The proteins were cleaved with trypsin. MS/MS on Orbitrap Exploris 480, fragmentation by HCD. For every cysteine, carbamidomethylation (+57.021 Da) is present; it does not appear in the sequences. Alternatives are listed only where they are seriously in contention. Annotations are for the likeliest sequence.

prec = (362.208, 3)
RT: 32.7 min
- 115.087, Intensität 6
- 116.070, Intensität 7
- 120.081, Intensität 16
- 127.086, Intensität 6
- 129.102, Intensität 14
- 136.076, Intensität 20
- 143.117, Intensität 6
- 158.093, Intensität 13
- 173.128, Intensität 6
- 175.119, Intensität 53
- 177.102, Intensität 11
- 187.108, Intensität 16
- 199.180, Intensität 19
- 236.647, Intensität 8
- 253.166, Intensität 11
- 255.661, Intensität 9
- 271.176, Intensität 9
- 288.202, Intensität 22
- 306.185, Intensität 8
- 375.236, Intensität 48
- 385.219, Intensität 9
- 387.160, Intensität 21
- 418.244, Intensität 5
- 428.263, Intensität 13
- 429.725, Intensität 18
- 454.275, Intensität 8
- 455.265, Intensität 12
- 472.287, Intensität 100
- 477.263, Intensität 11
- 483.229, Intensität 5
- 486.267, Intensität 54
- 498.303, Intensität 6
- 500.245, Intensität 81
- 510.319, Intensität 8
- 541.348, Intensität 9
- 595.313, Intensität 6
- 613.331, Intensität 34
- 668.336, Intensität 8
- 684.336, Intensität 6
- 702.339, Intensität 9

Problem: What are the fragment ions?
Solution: 175.119 is y1, 288.202 is y2, 375.236 is y3, 472.287 is y4, 236.647 is y4 2+, 702.339 is y6, 429.725 is y7 2+, 486.267 is y8 2+, 498.303 is b4, 613.331 is b5, 158.093 is y1-NH3, 271.176 is y2-NH3, 454.275 is y4-H2O, 455.265 is y4-NH3, 684.336 is y6-H2O, 477.263 is y8-H2O 2+, 595.313 is b5-H2O, 199.180 is a2, 385.219 is LRD internal, 387.160 is RDD internal, 500.245 is LRDD internal

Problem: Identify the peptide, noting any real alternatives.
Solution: LLRDDPSLR
Confidence: secure

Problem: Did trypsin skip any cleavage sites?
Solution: The chain stayed uncut after R3, which makes 1.

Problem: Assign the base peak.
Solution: m/z 472.287 is assigned as y4, that is, the last 4 residues (PSLR), charge 1+.

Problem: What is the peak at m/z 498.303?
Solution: The annotation at m/z 498.303 is b4, which stands for the first 4 residues (LLRD), charge 1+.